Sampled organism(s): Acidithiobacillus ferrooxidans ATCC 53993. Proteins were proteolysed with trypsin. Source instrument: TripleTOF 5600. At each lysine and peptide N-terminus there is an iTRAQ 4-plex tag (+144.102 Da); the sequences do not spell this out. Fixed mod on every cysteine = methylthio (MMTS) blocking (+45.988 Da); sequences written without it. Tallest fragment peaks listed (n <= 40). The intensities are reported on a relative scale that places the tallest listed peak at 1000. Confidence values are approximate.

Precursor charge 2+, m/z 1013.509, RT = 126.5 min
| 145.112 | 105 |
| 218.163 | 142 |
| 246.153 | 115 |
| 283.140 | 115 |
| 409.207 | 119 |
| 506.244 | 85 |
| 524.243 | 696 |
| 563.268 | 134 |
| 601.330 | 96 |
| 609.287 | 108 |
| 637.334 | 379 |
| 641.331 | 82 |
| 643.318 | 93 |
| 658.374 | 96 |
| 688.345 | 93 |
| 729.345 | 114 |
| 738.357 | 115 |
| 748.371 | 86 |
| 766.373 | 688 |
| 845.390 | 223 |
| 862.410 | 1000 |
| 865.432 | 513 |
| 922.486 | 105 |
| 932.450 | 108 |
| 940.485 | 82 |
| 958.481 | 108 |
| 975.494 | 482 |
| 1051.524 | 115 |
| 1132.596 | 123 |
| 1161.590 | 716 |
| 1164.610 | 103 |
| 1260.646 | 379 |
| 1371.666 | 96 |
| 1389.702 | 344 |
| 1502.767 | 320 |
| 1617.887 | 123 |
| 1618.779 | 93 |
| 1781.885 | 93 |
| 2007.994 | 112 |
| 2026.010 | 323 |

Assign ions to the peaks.
862.41  y7
975.49  y8 +L
1161.59  y9 +W
1260.65  y10 +V
1389.70  y11 +E
1502.77  y12 +L
246.15  b1 +T
524.24  b3 +YD
637.33  b4 +L
766.37  b5 +E
865.43  b6 +V
1051.52  b7 +W
1164.61  b8 +L
563.27  y4-NH3
845.39  y7-NH3
958.48  y8-NH3
1371.67  y11-H2O
506.24  b3-H2O
748.37  b5-H2O
218.16  a1
2026.01  p
283.14  internal-PGQ

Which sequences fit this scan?
#1 TYDLEVWLPGQNQYR (99%)

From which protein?
Serine--tRNA ligase (serS, B5EMC5), residues 331 to 345.